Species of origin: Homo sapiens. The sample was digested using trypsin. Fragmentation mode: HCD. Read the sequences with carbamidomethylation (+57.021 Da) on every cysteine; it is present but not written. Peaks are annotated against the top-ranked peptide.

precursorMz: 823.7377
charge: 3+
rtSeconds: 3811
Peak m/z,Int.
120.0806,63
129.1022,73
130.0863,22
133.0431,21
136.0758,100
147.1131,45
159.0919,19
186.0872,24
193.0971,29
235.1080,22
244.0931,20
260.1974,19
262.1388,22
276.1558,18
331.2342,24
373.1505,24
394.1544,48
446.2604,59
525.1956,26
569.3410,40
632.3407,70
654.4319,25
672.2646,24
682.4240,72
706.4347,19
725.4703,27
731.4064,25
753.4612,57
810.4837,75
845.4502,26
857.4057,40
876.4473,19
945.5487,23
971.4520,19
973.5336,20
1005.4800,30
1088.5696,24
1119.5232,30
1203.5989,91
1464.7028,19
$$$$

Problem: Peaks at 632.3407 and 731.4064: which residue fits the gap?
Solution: The gap is 99.0657, which matches valine (V), residue mass 99.0684.

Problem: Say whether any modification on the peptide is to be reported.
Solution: Yep: acetylation on the N-terminus.

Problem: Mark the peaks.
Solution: 136.0758 immonium Y; 1203.5989 b11; 810.4837 b8; 129.1022 y1-H2O; 682.4240 b6; 632.3407 y5; 120.0806 immonium F; 446.2604 y4; 753.4612 b7; 147.1131 y1; 569.3410 b5; 1005.4800 y8; 1119.5232 y9; 725.4703 a7; 845.4502 y7; 654.4319 a6; 731.4064 y6; 331.2342 y3; 1088.5696 b10; 373.1505 internal WDA; 945.5487 a9; 130.0863 y1-NH3; 133.0431 immonium C(cam); 973.5336 b9; 159.0919 immonium W; 260.1974 y2; 1464.7028 b13

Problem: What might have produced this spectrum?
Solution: (+42.01)-SGRLLLAGYDDFNCNVWDALK [0.99]

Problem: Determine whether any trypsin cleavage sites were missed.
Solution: 1, after R3.

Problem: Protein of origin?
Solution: Guanine nucleotide-binding protein G(I)/G(S)/G(T) subunit beta-1 (GNB1, P62873), residues 281 to 301.

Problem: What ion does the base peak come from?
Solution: Peak m/z 136.0758 -> immonium Y: the immonium ion of tyrosine.